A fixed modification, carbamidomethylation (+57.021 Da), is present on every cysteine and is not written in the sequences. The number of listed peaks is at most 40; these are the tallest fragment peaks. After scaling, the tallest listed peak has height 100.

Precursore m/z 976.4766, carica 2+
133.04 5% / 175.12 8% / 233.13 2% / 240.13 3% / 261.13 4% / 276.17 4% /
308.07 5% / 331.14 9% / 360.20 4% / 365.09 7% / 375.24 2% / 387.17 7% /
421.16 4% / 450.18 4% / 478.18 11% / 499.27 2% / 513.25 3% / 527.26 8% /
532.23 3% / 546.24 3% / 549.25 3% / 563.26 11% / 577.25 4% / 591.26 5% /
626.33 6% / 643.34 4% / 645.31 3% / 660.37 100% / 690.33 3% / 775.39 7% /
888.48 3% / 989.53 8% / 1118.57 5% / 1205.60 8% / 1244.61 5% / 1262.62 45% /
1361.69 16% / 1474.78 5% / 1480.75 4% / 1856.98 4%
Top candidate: LGCM[Oxidation]LVGSETIDPSTVTR (99%)
Elemental formula: C80H138N22O30S2
Calculated mass: 1950.9391 Da
Bond coverage: 13 of 17
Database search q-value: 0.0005
Order not fixed by the main ion series: L1-C3, P13-T15
Peak identities:
175.12 y1
276.17 y2
375.24 y3
660.37 y6
775.39 y7
888.48 y8
989.53 y9
1118.57 y10
1205.60 y11
1262.62 y12
1361.69 y13
1474.78 y14
331.14 b3
478.18 b4
591.26 b5
690.33 b6
643.34 y6-NH3
1244.61 y12-H2O
527.26 b5-CH4SO
626.33 b6-CH4SO
450.18 a4
563.26 a5
233.13 internal M[Oxidation]L-CO
261.13 internal M[Oxidation]L
308.07 internal CM[Oxidation]
360.20 internal M[Oxidation]LV
365.09 internal GCM[Oxidation]
421.16 internal CM[Oxidation]L
133.04 immonium C(cam)

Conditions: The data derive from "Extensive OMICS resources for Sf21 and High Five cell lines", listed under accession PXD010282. Organisms in this study: Spodoptera frugiperda and Trichoplusia ni. The sample: strain: Sf21; material: cells; extract: tryptic peptides, high pH reversed-phase prefractionated; method: MaxQuant Andromeda peak list, HCD FTMS. Proteins were proteolysed with trypsin. Multiply charged fragments may be listed at their singly charged m/z, since the data were charge-deconvoluted.